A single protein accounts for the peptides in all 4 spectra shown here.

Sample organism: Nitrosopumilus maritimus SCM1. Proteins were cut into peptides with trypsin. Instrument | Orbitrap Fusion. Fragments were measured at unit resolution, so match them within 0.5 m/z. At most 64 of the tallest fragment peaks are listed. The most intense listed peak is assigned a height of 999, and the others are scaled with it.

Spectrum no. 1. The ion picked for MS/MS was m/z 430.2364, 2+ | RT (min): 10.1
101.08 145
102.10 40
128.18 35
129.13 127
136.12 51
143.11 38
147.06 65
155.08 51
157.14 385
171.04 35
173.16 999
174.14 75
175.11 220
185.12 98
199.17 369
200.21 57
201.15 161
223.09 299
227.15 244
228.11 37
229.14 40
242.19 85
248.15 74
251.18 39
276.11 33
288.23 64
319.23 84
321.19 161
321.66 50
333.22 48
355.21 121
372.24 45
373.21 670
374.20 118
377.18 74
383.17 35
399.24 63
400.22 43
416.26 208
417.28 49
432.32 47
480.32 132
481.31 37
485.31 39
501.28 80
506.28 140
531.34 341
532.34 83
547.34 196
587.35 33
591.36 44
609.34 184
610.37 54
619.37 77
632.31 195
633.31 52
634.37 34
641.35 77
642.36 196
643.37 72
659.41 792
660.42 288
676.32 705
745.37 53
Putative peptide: SLQDQLR 0.99
Peak labels:
m/z 157.14: y1-18
m/z 173.16: a2
m/z 175.11: y1
m/z 201.15: b2
m/z 288.23: y2
m/z 321.19: y5-18(2+)
m/z 399.24: y3-17
m/z 416.26: y3
m/z 417.28: y3 isotope
m/z 531.34: y4
m/z 532.34: y4 isotope
m/z 641.35: y5-18
m/z 642.36: y5-17
m/z 643.37: y5-17 isotope
m/z 659.41: y5
m/z 660.42: y5 isotope

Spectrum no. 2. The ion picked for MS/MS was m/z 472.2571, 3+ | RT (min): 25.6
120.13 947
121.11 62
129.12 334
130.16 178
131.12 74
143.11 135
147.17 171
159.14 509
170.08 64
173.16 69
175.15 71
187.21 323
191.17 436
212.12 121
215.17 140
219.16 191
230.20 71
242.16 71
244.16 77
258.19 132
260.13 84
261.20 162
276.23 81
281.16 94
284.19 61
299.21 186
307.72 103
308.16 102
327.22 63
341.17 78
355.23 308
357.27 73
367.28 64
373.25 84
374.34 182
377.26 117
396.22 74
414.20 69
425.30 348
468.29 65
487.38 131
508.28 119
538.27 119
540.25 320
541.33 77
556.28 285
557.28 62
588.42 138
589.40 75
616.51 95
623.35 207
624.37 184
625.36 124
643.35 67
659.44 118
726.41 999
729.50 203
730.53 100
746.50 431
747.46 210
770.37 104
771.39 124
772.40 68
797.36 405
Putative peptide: AADPNSISATLLNK 0.99
Peak labels:
m/z 129.12: y1-18
m/z 143.11: b2
m/z 147.17: y1
m/z 230.20: a3
m/z 258.19: b3
m/z 261.20: y2
m/z 327.22: a4
m/z 355.23: b4
m/z 357.27: y3-17
m/z 374.34: y3
m/z 414.20: b9(2+)
m/z 487.38: y4
m/z 538.27: b6-18
m/z 556.28: b6
m/z 557.28: b6 isotope
m/z 588.42: y5
m/z 659.44: y6
m/z 729.50: y7-17
m/z 730.53: y7-17 isotope
m/z 746.50: y7
m/z 747.46: y7 isotope

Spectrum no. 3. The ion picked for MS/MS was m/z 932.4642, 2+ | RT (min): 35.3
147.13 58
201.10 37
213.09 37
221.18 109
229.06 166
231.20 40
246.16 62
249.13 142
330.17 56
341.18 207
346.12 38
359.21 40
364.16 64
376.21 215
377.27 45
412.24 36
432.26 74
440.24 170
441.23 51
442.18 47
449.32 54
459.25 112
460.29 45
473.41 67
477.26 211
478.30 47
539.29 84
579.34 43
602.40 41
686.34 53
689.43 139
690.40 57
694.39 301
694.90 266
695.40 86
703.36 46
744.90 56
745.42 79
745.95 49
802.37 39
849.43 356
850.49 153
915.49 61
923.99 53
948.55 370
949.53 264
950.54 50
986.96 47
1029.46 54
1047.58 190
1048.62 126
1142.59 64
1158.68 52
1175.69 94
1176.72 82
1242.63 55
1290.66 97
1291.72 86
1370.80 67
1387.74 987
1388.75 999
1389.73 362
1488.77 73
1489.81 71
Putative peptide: LDFTPDQVVC[+57.0215]SENLVK 0.99
Peak labels:
m/z 147.13: y1
m/z 201.10: a2
m/z 229.06: b2
m/z 246.16: y2
m/z 376.21: b3
m/z 377.27: b3 isotope
m/z 449.32: a4
m/z 459.25: b4-18
m/z 473.41: y4
m/z 477.26: b4
m/z 478.30: b4 isotope
m/z 602.40: y5
m/z 689.43: y6 or b6
m/z 694.39: y12(2+)
m/z 744.90: y13(2+)
m/z 849.43: y7
m/z 850.49: y7 isotope
m/z 948.55: y8
m/z 949.53: y8 isotope
m/z 1047.58: y9
m/z 1048.62: y9 isotope
m/z 1175.69: y10
m/z 1176.72: y10 isotope
m/z 1290.66: y11
m/z 1291.72: y11 isotope
m/z 1370.80: y12-17
m/z 1387.74: y12
m/z 1388.75: y12 isotope
m/z 1488.77: y13
m/z 1489.81: y13 isotope

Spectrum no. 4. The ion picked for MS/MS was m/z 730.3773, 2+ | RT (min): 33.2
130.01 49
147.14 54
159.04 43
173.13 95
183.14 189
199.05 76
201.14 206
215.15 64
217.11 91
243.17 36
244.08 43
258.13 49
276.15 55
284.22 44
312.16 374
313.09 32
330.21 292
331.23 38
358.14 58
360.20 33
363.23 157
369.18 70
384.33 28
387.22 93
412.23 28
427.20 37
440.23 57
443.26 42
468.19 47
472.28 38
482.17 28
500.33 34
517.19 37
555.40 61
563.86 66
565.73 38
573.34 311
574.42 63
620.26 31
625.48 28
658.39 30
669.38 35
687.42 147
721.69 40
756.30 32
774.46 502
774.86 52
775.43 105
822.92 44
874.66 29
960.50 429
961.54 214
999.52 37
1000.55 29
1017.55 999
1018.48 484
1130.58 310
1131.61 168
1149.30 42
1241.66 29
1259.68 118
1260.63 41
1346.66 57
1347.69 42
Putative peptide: LSELGWSNPLSEK 0.99
Peak labels:
m/z 147.14: y1
m/z 159.04: immonium W
m/z 173.13: a2
m/z 183.14: b2-18
m/z 201.14: b2
m/z 258.13: y2-18
m/z 276.15: y2
m/z 312.16: b3-18
m/z 330.21: b3
m/z 363.23: y3
m/z 443.26: b4
m/z 472.28: a5
m/z 500.33: b5
m/z 555.40: y5-18
m/z 573.34: y5
m/z 574.42: y5 isotope
m/z 658.39: a6
m/z 687.42: y6
m/z 774.46: y7
m/z 960.50: y8
m/z 961.54: y8 isotope
m/z 999.52: y9-18
m/z 1017.55: y9
m/z 1018.48: y9 isotope
m/z 1130.58: y10
m/z 1131.61: y10 isotope
m/z 1241.66: y11-18
m/z 1259.68: y11
m/z 1260.63: y11 isotope
m/z 1346.66: y12
m/z 1347.69: y12 isotope

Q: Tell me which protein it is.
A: Uncharacterized protein (Nmar_0999, A9A3G3).

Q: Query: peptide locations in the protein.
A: LDFTPDQVVCSENLVK (5-20), LSELGWSNPLSEK (40-52), AADPNSISATLLNK (144-157), SLQDQLR (208-214).

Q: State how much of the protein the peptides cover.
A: Coverage by residue: 50 of 403 (12%).